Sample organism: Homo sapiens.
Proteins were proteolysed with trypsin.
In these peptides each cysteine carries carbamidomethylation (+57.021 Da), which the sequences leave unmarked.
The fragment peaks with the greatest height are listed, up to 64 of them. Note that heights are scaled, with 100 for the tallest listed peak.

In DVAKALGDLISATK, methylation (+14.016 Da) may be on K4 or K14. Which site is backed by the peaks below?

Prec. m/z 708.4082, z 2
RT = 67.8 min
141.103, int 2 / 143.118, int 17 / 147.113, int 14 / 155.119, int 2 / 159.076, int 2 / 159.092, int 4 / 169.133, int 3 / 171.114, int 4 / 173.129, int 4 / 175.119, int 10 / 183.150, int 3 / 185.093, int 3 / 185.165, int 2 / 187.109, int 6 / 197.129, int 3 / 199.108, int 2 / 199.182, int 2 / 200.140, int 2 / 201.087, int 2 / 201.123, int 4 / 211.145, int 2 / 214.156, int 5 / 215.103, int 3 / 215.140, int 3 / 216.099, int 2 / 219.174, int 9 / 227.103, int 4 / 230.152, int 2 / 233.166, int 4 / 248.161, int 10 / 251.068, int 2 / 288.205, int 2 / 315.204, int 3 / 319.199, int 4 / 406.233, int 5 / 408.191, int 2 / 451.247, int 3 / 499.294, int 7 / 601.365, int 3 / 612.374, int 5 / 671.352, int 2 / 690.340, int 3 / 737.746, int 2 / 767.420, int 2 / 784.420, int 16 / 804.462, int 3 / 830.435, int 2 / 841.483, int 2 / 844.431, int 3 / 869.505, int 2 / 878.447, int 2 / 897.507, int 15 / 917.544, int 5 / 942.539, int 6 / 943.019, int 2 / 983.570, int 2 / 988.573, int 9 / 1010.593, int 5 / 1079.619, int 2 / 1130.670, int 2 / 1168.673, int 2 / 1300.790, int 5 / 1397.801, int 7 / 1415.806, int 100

A modification at K4 accounts for y1 at 147.113, b8 at 784.420 and b9 at 897.507, whereas one at K14 does not. K4 is the site: DVAK(+14.02)ALGDLISATK.

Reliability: probable
Assignments: 147.11 (y1), 187.11 (a2), 215.10 (b2), 230.15 (y2-H2O), 248.16 (y2), 319.20 (y3), 406.23 (y4), 499.29 (b5), 601.37 (y12(2+)), 612.37 (b6), 784.42 (b8), 897.51 (b9), 917.54 (y9), 988.57 (y10), 1010.59 (b10), 1079.62 (b11-H2O), 1130.67 (y11), 1168.67 (b12), 1300.79 (y13)